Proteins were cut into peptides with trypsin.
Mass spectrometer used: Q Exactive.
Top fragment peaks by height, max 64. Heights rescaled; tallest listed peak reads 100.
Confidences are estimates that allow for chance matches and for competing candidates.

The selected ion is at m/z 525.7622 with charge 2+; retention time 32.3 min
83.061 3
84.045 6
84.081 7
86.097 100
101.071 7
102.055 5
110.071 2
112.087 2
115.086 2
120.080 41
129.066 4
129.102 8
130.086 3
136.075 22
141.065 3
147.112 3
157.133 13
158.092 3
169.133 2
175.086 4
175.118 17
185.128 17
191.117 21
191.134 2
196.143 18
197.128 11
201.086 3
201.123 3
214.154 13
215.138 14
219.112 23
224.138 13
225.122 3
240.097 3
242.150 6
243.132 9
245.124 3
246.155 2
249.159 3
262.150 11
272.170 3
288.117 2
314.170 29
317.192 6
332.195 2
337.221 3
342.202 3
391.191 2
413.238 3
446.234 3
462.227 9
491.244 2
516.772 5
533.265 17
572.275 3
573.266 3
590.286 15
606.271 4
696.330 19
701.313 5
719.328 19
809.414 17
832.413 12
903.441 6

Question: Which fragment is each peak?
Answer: 175.12 [y1]; 262.15 [y2]; 391.19 [y3]; 462.23 [y4]; 590.29 [y5]; 719.33 [y6]; 832.41 [y7]; 903.44 [y8]; 219.11 [b2]; 332.20 [b3]; 158.09 [y1-NH3]; 245.12 [y2-NH3]; 701.31 [y6-H2O]; 191.12 [a2]; 157.13 [AI-CO internal]; 185.13 [AI internal]; 201.09 [AE internal]; 215.14 [IE-CO internal]; 225.12 [IE-H2O internal]; 243.13 [IE internal]; 288.12 [AES internal]; 314.17 [AIE internal]; 84.05 [Imm-E-H2O]; 86.10 [Imm-L/I]; 101.07 [Imm-Q]; 102.06 [Imm-E]; 112.09 [Imm-R-NH3]; 120.08 [Imm-F]

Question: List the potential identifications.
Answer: FAIEQAESR (99%)
Further peaks fit a co-eluting peptide: QLLYSEAAR, charge 2, m/z 525.78; its peaks: 242.15 [b2]; 246.16 [y2]; 317.19 [y3]; 446.23 [y4]; 533.27 [y5]; 696.33 [y6]; 809.41 [y7]